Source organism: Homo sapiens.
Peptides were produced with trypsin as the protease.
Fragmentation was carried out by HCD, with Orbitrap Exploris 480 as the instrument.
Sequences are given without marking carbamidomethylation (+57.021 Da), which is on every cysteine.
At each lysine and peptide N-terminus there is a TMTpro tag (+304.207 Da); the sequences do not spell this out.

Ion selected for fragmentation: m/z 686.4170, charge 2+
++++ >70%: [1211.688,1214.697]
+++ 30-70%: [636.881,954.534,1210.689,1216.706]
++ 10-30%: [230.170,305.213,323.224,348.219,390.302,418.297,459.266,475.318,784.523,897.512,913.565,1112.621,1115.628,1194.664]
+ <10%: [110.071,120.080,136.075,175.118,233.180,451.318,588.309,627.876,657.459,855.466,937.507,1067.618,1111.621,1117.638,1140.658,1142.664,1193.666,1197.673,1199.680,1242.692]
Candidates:
1. LGPLVEQGRV | confident, 99%
Mass error: -0.9 ppm; Matched intensity: 25%; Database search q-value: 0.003; Organism: Homo sapiens; Cleavage: one end was not made by the enzyme
Fragment matches: cleaved tag = 305.213, a1 = 390.302, b1 = 418.297, y4 = 459.266, b2 = 475.318, y5 = 588.309, b9++ = 627.876, b5 = 784.523, y8 = 897.512, b6 = 913.565, y9-NH3 = 937.507, y9 = 954.534